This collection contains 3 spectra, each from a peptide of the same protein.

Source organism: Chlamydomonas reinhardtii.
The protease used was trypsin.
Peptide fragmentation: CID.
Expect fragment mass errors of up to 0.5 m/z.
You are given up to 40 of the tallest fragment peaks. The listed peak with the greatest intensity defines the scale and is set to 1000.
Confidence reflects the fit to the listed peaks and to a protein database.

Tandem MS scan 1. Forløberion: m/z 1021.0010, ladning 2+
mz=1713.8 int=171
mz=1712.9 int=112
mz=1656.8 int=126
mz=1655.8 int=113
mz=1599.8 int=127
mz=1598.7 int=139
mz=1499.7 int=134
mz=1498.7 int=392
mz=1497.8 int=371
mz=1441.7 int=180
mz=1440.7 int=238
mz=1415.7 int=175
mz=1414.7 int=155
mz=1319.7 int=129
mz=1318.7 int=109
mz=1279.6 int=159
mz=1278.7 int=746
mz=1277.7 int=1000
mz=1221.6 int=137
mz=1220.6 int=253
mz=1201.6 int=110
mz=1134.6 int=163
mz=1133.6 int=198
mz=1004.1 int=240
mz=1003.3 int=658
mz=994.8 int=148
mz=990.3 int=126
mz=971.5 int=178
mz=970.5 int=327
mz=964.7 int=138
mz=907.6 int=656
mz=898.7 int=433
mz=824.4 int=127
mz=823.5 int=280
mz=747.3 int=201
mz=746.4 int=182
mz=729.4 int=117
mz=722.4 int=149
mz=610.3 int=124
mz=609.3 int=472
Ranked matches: {"INTGGTGYGSYFTLSLFDK": 0.99}
Assigned peaks:
y5	609.3
y5 iso1	610.3
y6	722.4
b8-H2O	746.4
b8-NH3	747.3
y7	823.5
y7 iso1	824.4
y17-H2O++	898.7
y17++	907.6
y18++	964.7
y8	970.5
y8 iso1	971.5
y9	1133.6
y9 iso1	1134.6
b12-NH3	1201.6
y10	1220.6
y10 iso1	1221.6
y11	1277.7
y11 iso1	1278.7
b13	1319.7
b14-H2O	1414.7
b14-NH3	1415.7
y12	1440.7
y12 iso1	1441.7
y13	1497.8
y13 iso1	1498.7
y14	1598.7
y14 iso1	1599.8
y15	1655.8
y15 iso1	1656.8
y16	1712.9

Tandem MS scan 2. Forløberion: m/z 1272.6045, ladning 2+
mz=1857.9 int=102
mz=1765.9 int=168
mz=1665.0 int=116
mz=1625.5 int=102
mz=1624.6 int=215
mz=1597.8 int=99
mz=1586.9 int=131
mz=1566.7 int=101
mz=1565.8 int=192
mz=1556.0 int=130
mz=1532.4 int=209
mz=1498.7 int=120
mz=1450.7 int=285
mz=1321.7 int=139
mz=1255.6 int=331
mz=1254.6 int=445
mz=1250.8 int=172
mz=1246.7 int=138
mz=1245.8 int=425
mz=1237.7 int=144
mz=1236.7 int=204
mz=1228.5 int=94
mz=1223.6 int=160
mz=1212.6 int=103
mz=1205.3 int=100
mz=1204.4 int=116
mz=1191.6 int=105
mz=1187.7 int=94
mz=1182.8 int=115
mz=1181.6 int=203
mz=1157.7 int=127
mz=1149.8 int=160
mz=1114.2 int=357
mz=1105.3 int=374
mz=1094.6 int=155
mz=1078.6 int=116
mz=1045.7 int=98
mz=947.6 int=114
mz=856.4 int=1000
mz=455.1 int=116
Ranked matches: {"MWHPNLTVDEATAMMEAGIAEVK": 0.99}
Assigned peaks:
b3	455.1
y9	947.6
y20++	1045.7
y10	1078.6
b9	1094.6
y21-H2O++	1105.3
y21++	1114.2
b10	1223.6
y12	1250.8
y13	1321.7
y14	1450.7
y15	1565.8
y15 iso1	1566.7
b14	1597.8
y16	1665.0
y17	1765.9
b16	1857.9

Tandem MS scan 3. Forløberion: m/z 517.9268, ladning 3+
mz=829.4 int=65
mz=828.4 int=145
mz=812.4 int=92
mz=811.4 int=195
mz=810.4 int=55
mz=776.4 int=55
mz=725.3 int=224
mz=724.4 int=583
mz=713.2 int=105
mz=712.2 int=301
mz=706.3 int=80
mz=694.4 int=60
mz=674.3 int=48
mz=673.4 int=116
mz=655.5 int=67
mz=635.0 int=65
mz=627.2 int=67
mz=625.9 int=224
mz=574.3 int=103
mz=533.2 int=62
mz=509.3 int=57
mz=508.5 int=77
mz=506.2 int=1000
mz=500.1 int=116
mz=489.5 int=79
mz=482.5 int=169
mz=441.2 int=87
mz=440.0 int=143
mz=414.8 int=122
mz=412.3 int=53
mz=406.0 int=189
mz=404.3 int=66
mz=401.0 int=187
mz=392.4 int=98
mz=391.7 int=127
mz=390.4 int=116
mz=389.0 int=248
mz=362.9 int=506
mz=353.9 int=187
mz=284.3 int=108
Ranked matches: {"QDEDKIVPIDDHK": 0.99}
Assigned peaks:
y2	284.3
y6++	362.9
b7-H2O++	406.0
y7++	412.3
b7++	414.8
y9++	533.2
b11-H2O++	625.9
y5	627.2
b11++	635.0
b12-H2O++	694.4
y6-H2O	706.3
y12++	712.2
y6	724.4
y6 iso1	725.3
b7-H2O	810.4
b7	828.4
b7 iso1	829.4

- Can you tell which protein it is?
  Proteasome subunit beta (CHLRE_14g610950v5, A8JAI8).

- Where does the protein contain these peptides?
  QDEDKIVPIDDHK (30-42), INTGGTGYGSYFTLSLFDK (126-144), MWHPNLTVDEATAMMEAGIAEVK (145-167).

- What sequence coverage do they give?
  55 out of 193 residues (28%).